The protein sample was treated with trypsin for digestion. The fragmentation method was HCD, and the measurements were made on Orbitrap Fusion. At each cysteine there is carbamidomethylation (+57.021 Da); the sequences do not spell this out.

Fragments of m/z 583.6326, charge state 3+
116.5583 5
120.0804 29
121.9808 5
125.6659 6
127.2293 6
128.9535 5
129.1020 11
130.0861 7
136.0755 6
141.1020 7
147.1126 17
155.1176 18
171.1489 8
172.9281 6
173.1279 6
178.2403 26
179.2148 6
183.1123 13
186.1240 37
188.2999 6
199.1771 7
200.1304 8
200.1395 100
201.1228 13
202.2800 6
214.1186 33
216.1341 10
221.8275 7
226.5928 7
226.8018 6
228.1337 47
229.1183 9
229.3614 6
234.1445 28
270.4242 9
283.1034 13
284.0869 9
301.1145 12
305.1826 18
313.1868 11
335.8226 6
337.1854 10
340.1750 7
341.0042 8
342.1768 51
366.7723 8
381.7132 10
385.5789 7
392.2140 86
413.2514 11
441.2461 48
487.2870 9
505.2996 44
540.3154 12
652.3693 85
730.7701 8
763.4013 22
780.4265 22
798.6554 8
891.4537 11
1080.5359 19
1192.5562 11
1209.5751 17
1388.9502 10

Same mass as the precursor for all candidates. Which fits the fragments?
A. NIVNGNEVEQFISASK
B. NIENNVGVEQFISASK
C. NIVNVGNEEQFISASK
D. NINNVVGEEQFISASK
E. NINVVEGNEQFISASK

E; NINVVEGNEQFISASK.

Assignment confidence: 99%
Ions assigned: immonium F (120.0804), y1-H2O (129.1020), y1-NH3 (130.0861), y1 (147.1126), IS-CO internal (173.1279), IS-H2O internal (183.1123), NV-CO internal (186.1240), a2 (200.1395), IS internal (201.1228), NV internal (214.1186), y2-H2O (216.1341), b2 (228.1337), VE internal (229.1183), y2 (234.1445), EGN-H2O internal (283.1034), EGN internal (301.1145), y3 (305.1826), NVV internal (313.1868), b3 (342.1768), y7-H2O²⁺ (381.7132), y4 (392.2140), a4 (413.2514), b4 (441.2461), y5-H2O (487.2870), y5 (505.2996), b5 (540.3154), y6 (652.3693), y7-NH3 (763.4013), y7 (780.4265), y8-H2O (891.4537), y10 (1080.5359), y11-NH3 (1192.5562), y11 (1209.5751)